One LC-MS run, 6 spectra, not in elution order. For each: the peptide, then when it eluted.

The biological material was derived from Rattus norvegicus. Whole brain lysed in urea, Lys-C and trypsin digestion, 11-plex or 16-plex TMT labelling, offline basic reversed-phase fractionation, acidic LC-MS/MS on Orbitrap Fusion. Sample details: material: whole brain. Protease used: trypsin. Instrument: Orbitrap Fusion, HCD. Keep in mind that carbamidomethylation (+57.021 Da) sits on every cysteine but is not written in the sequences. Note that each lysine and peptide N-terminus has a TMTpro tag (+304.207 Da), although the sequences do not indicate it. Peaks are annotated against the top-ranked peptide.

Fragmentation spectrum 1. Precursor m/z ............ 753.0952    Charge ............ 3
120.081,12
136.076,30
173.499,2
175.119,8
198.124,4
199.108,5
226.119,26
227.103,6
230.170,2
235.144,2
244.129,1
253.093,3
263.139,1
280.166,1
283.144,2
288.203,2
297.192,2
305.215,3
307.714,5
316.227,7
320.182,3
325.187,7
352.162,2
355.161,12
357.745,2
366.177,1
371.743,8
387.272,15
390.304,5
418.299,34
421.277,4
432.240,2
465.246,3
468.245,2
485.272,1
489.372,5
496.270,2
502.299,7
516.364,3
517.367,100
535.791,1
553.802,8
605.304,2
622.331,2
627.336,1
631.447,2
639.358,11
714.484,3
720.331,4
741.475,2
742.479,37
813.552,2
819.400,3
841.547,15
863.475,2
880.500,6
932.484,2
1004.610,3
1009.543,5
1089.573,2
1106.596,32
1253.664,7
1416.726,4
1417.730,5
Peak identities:
* 517.37 = b2
* 742.48 = b4
* 418.30 = b1
* 1106.60 = y9
* 136.08 = Imm-Y
* 226.12 = int PQ
* 387.27 = y3
* 841.55 = b5
* 355.16 = int PEQ
* 120.08 = Imm-F
* 639.36 = y5
* 175.12 = y1
* 553.80 = y9(2+)
* 325.19 = int VPQ
* 502.30 = y4
* 1253.66 = y10
* 880.50 = y7
* 227.10 = int PE
* 390.30 = a1
* 1009.54 = y8
* 1417.73 = y11 isotope
* 199.11 = int PE-CO
* 489.37 = a2
* 1416.73 = y11
* 198.12 = int PQ-CO
* 720.33 = int PEQIHD
* 714.48 = a4
* 253.09 = int HD
* 1004.61 = b6
* 305.22 = whole tag
* 320.18 = y5(2+)
* 465.25 = int IHDV
* 863.48 = y7-NH3
* 813.55 = a5
* 235.14 = int VY-CO
* 352.16 = int HDV
* 432.24 = y7-NH3(2+)
* 622.33 = y5-NH3
* 468.25 = int PEQI
* 288.20 = y2
* 496.27 = y8-H2O(2+)
* 605.30 = int PEQIH
* 1089.57 = y9-NH3
* 627.34 = y10(2+)
* 485.27 = y4-NH3
* 263.14 = int VY
* 366.18 = int IHD
Candidates: {"LVPQVYFPEQIHDVIR": "confident"}
RT (min): 89.8

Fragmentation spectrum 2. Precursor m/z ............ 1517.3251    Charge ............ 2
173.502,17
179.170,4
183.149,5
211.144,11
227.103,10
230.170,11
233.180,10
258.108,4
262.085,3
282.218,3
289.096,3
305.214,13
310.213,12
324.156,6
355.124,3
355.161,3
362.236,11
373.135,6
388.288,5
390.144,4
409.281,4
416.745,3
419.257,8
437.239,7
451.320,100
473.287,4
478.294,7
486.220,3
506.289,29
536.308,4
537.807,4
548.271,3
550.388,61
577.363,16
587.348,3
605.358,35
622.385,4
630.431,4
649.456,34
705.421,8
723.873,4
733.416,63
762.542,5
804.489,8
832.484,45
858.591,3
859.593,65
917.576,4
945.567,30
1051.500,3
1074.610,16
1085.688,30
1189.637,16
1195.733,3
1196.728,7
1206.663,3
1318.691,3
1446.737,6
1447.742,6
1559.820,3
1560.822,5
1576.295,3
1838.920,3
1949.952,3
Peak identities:
* 451.32 = y1
* 859.59 = y5
* 733.42 = b5
* 550.39 = y2
* 832.48 = b6
* 605.36 = b4
* 649.46 = y3
* 1085.69 = y7
* 945.57 = b7
* 506.29 = b3
* 577.36 = a4
* 1189.64 = b9
* 1074.61 = b8
* 305.21 = whole tag
* 310.21 = int PLV
* 211.14 = int PL
* 362.24 = b1
* 227.10 = int PE
* 804.49 = a6
* 705.42 = a5
* 419.26 = b2
* 478.29 = a3
* 1196.73 = y8-NH3
* 437.24 = int PEPL
* 324.16 = int PEP
* 1447.74 = b11 isotope
* 1446.74 = b11
* 373.14 = int EDQ
* 762.54 = y4
* 183.15 = int PL-CO
* 1560.82 = b12 isotope
* 409.28 = int PLVV
* 390.14 = int TCQ
* 917.58 = a7
* 536.31 = int PEPLV
* 258.11 = int QE
* 289.10 = int CQ
* 587.35 = b4-H2O
* 1559.82 = b12
* 355.12 = int EDQ-H2O
* 1195.73 = y8-H2O
* 355.16 = int QPE
* 486.22 = int LEDQ
* 262.09 = int TC
Candidates: {"GGSVQVLEDQELTCQPEPLVVK": "confident"}
RT (min): 80.2

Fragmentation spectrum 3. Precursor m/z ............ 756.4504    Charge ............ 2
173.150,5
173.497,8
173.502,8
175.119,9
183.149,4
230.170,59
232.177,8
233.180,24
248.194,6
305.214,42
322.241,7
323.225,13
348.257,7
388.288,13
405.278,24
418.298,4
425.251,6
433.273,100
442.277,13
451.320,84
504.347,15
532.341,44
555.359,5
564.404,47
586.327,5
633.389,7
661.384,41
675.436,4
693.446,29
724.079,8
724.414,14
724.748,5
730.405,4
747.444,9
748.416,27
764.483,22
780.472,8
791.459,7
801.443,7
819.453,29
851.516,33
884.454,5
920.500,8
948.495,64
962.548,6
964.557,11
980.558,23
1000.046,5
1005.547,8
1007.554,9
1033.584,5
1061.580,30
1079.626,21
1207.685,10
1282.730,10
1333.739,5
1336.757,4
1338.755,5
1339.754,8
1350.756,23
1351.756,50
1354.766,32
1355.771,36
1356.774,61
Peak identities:
* 433.27 = b1
* 451.32 = y1
* 948.50 = b6
* 564.40 = y2
* 532.34 = b2
* 305.21 = whole tag
* 661.38 = b3
* 851.52 = y5
* 1061.58 = b7
* 819.45 = b5
* 693.45 = y3
* 748.42 = b4
* 405.28 = a1
* 980.56 = y6
* 764.48 = y4
* 1079.63 = y7
* 504.35 = a2
* 747.44 = p-H2O(2+)
* 920.50 = a6
* 791.46 = a5
* 633.39 = a3
* 801.44 = b5-H2O
* 962.55 = y6-H2O
* 1033.58 = a7
* 730.41 = b4-H2O
* 675.44 = y3-H2O
Candidates: {"QVESAELK": "confident"}
RT (min): 30.5

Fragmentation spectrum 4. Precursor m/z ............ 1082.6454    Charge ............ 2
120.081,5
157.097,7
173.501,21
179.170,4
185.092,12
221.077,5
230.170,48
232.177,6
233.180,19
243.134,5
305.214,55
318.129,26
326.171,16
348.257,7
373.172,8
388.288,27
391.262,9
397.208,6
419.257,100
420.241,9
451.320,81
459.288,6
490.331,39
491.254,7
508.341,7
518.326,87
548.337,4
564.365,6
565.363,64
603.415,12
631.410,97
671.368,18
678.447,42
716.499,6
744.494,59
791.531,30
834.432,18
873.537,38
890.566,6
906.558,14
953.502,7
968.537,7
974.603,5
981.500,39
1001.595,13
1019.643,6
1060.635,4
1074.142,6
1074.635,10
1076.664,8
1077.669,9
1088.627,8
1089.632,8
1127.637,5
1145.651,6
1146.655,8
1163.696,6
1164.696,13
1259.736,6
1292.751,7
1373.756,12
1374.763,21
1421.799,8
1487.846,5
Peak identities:
* 419.26 = b1
* 631.41 = b3
* 518.33 = b2
* 451.32 = y1
* 565.36 = y2
* 744.49 = b4
* 305.21 = whole tag
* 678.45 = y3
* 490.33 = a2
* 873.54 = b5
* 791.53 = y4
* 906.56 = y5
* 1001.60 = b6
* 1373.76 = b10
* 603.42 = a3
* 1077.67 = y7 isotope
* 391.26 = a1
* 1076.66 = y7
* 1089.63 = b7 isotope
* 1146.66 = b8 isotope
* 1088.63 = b7
* 373.17 = int SGID
* 1145.65 = b8
* 1019.64 = y6
* 716.50 = a4
* 1163.70 = y8
* 1127.64 = b8-H2O
* 243.13 = int LE
* 548.34 = y2-NH3
* 1060.64 = a7
Candidates: {"NVLLEQSGIDILNK": "confident"}
RT (min): 89.9

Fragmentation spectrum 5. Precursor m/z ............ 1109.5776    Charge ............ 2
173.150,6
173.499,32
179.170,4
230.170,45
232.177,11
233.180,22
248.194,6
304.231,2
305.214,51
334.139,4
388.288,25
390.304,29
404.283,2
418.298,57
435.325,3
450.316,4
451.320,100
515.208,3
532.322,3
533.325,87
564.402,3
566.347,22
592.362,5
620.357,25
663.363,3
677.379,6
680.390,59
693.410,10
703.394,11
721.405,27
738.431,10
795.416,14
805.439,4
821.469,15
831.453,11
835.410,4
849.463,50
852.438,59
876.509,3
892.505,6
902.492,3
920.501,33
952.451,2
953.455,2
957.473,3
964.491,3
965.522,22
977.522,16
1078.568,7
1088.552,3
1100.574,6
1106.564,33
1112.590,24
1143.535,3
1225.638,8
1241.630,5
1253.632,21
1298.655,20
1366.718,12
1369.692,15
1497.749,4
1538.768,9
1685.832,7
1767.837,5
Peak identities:
* 451.32 = y1
* 533.33 = b2
* 852.44 = y5
* 680.39 = y3
* 418.30 = b1
* 305.21 = whole tag
* 849.46 = b5
* 920.50 = b6
* 1106.56 = b8
* 390.30 = a1
* 721.41 = b4
* 620.36 = b3
* 1112.59 = y7
* 566.35 = y2
* 965.52 = y6
* 1253.63 = b9
* 1298.66 = y9
* 977.52 = b7
* 821.47 = a5
* 1369.69 = y10
* 795.42 = y4
* 1366.72 = b10
* 831.45 = b5-H2O
* 703.39 = b4-H2O
* 693.41 = a4
* 1538.77 = b12
* 1225.64 = a9
* 1078.57 = a8
* 1685.83 = y13
* 892.51 = a6
* 1100.57 = p-H2O(2+)
* 1241.63 = y8
* 1767.84 = b14
* 592.36 = a3
* 835.41 = y5-NH3
* 334.14 = int GEF
* 1497.75 = y11
* 663.36 = y3-NH3
* 902.49 = b6-H2O
* 1088.55 = b8-H2O
Candidates: {"LDSTQAGEFLGDNDK": "confident"}
RT (min): 58.8

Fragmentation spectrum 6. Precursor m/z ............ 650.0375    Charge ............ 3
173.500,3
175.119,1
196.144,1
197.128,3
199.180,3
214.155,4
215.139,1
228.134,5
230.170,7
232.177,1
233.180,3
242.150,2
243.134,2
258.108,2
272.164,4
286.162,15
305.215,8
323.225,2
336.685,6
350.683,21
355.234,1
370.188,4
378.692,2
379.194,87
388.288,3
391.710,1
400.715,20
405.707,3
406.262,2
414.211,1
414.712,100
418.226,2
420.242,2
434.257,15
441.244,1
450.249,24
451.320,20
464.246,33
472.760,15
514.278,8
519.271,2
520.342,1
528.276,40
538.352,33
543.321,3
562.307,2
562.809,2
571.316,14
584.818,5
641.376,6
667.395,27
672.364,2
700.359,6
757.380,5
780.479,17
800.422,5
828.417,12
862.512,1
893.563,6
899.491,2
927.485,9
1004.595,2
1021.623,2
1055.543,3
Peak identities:
* 414.71 = b5(2+)
* 379.19 = b4(2+)
* 528.28 = b7(2+)
* 464.25 = b6(2+)
* 538.35 = y2
* 667.40 = y3
* 350.68 = b3(2+)
* 451.32 = y1
* 780.48 = y4
* 286.16 = b2(2+)
* 434.26 = b1
* 571.32 = b2
* 828.42 = b5
* 927.49 = b6
* 305.22 = whole tag
* 700.36 = b3
* 893.56 = y5
* 584.82 = b8(2+)
* 228.13 = int VQ
* 757.38 = b4
* 800.42 = a5
* 214.16 = int QL-CO
* 370.19 = b4-H2O(2+)
* 543.32 = a2
* 1055.54 = b7
* 405.71 = b5-H2O(2+)
* 242.15 = int QL
* 243.13 = int LE
* 519.27 = b7-H2O(2+)
* 899.49 = a6
* 406.26 = a1
* 672.36 = a3
* 1004.60 = y6-NH3
* 1021.62 = y6
* 258.11 = int EGA
* 355.23 = int QLL
* 520.34 = y2-H2O
* 215.14 = int LE-CO
Candidates: {"EHEGAVQLLESK": "confident"}
RT (min): 45.8